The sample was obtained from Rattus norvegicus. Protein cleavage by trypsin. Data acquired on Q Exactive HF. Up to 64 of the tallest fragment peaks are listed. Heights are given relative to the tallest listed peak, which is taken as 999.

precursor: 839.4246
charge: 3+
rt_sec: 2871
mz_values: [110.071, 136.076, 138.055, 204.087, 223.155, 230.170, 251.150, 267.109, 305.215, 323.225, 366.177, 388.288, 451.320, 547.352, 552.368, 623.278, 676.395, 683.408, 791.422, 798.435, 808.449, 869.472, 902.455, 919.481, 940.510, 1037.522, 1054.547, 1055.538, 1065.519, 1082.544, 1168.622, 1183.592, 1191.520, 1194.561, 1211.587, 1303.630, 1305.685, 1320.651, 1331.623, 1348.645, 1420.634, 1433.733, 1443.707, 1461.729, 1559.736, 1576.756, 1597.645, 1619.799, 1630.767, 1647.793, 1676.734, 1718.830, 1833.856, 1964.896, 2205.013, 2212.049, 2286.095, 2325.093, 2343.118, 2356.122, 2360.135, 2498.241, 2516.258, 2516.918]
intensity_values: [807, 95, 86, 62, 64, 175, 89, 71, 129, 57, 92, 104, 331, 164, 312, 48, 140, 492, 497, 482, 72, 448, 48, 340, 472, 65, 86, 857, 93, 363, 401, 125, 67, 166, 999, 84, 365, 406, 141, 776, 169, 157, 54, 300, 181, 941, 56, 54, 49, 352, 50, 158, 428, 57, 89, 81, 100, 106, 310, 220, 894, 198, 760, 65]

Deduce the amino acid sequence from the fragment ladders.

The uncharged mass of the precursor at m/z 839.4246 (3+) is 2515.252 Da.

Take water plus a proton (19.018) as the start and read the y series from the C-terminus:
y1 451.320: +432.302 = K(+304.21)
y2 552.368: +101.048 = T
y3 683.408: +131.040 = M
y4 798.435: +115.027 = D
y5 869.472: +71.037 = A
y6 940.510: +71.038 = A
y7 1055.538: +115.028 = D
y8 1168.622: +113.084 = L/I
y9 1305.685: +137.063 = H
Delta mass, final y ion to intact peptide (MH+): 1210.57 = a gap (residues unknown)

b ladder, starting at 1.007 for a proton, read from the N-terminus:
b2 547.352: +546.345 = a gap that could be K(+304.21) + N
b3 676.395: +129.043 = E
b4 791.422: +115.027 = D
b5 919.481: +128.059 = Q
b6 1082.544: +163.063 = Y
b7 1211.587: +129.043 = E
b8 1348.645: +137.058 = H
b9 1461.729: +113.084 = L/I
b10 1576.756: +115.027 = D
b11 1647.793: +71.037 = A
b12 1718.830: +71.037 = A
b13 1833.856: +115.026 = D
b14 1964.896: +131.040 = M
From the last b ion to the whole peptide (MH+ - H2O): 533.35 = a gap that could be K(+304.21) + T

What the steps support is [546.345]EDQYEHLDAADMTK(tmtpro); they leave the rest open. Read L as L or I.

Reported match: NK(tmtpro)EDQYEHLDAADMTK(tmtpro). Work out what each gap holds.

546.345 = NK(tmtpro) (calculated 546.345)
Total: 2515.251 Da calculated, 2515.252 Da from the precursor.

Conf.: confident, 99%
Annotation:
* 110.071 = immonium H
* 136.076 = immonium Y
* 223.155 = internal HL-CO
* 251.150 = internal HL
* 267.109 = internal EH
* 305.215 = intact tag
* 366.177 = internal HLD
* 451.320 = y1
* 547.352 = b2
* 552.368 = y2
* 676.395 = b3
* 683.408 = y3
* 791.422 = b4
* 798.435 = y4
* 869.472 = y5
* 902.455 = b5-NH3
* 919.481 = b5
* 940.510 = y6
* 1037.522 = y7-H2O
* 1054.547 = a6
* 1055.538 = y7
* 1065.519 = b6-NH3
* 1082.544 = b6
* 1168.622 = y8
* 1183.592 = a7
* 1194.561 = b7-NH3
* 1211.587 = b7
* 1305.685 = y9
* 1320.651 = a8
* 1331.623 = b8-NH3
* 1348.645 = b8
* 1433.733 = a9
* 1443.707 = b9-H2O
* 1461.729 = b9
* 1559.736 = b10-NH3
* 1576.756 = b10
* 1619.799 = a11
* 1630.767 = b11-NH3
* 1647.793 = b11
* 1718.830 = b12
* 1833.856 = b13
* 1964.896 = b14
* 2516.258 = precursor